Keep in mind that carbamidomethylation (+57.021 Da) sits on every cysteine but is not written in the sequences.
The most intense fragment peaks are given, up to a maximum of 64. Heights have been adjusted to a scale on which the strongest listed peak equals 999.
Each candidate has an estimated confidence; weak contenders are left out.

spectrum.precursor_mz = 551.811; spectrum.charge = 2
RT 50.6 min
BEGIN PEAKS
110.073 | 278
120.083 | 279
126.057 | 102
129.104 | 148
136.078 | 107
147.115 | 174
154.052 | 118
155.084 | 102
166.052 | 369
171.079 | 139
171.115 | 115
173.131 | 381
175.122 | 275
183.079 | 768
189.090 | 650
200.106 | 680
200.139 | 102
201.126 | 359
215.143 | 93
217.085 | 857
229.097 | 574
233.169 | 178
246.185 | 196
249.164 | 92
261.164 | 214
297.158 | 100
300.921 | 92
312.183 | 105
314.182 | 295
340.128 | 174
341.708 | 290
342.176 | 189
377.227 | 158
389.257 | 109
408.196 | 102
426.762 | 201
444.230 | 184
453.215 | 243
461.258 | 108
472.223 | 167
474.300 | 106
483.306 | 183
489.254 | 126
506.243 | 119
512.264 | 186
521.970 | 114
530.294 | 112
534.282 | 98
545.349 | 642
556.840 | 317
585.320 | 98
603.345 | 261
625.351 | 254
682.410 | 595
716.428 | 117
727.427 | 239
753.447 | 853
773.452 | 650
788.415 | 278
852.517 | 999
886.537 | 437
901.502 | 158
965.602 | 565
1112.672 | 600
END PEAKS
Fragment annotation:
129.104,y1-H2O
147.115,y1
189.090,a2
217.085,b2
246.185,y2
474.300,y4
603.345,y5
716.428,y6
773.452,y7
886.537,y8
ID: SELGIELDVK, near certain
PTMs: none
Bond coverage: 7 of 9
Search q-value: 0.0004
Source protein: Fe-S cluster assembly ATPase SufC (sufC, A0A291KH10)
Organism: Brochothrix thermosphacta
Measured neutral mass: 1101.607 Da
Order not fixed by the main ion series: S1-E2, L7-D8

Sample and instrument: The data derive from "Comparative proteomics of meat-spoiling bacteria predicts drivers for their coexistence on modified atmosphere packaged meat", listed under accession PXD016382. Sample conditions: material: bacterial cells; medium: meat simulation medium; time: exponential growth phase. Digestion protease: trypsin. Acquisition: HCD on Q Exactive HF-X.